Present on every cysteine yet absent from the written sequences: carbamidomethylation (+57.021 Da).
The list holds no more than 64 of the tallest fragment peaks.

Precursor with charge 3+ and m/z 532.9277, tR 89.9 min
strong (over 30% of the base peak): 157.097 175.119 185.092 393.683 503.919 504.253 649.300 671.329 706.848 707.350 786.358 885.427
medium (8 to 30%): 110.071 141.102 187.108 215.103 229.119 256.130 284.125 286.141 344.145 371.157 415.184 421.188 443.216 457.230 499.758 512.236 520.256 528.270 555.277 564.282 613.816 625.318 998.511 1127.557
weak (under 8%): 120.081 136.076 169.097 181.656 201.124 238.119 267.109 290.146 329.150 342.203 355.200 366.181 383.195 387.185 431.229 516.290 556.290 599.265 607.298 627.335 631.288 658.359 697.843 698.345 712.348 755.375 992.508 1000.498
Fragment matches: 175.119 is y1; 290.146 is y2; 421.188 is y3; 520.256 is y4; 649.300 is y5; 786.358 is y6; 393.683 is y6²⁺; 885.427 is y7; 443.216 is y7²⁺; 998.511 is y8; 499.758 is y8²⁺; 1127.557 is y9; 564.282 is y9²⁺; 613.816 is y10²⁺; 671.329 is y11²⁺; 706.848 is y12²⁺; 755.375 is y13²⁺; 503.919 is y13³⁺; 185.092 is b2; 256.130 is b3; 371.157 is b4; 599.265 is b6; 712.348 is b7; 631.288 is y5-H2O; 555.277 is y9-H2O²⁺; 697.843 is y12-H2O²⁺; 238.119 is b3-H2O; 157.097 is a2; 141.102 is internal-PA-CO; 169.097 is internal-PA; 187.108 is internal-DV-CO; 201.124 is internal-VE-CO; 215.103 is internal-DV; 229.119 is internal-VE; 267.109 is internal-HE; 284.125 is internal-PAD; 286.141 is internal-ADV; 342.203 is internal-VEL; 344.145 is internal-DVE; 366.181 is internal-VHE; 383.195 is internal-PADV; 415.184 is internal-ADVE; 457.230 is internal-DVEL; 512.236 is internal-PADVE; 625.318 is internal-PADVEL; 110.071 is imm(H); 504.253 is y13³⁺ iso1; 698.345 is y12-H2O²⁺ iso1; 707.350 is y12²⁺ iso1
Sequence: SPADVELVHEVMDR 99%
Mods: none
Molecular formula: C67H109N19O24S
Monoisotopic mass: 1595.7614 Da
Precursor error: -0.1 ppm
Share of listed intensity explained: 92%
Backbone bonds with an ion: 13 of 13
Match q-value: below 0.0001
Species: Mycobacterium tuberculosis
Stretches of unproven order: none

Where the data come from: Taxon: Mycobacterium tuberculosis H37Rv. The digestion used trypsin. Acquired on Orbitrap Eclipse.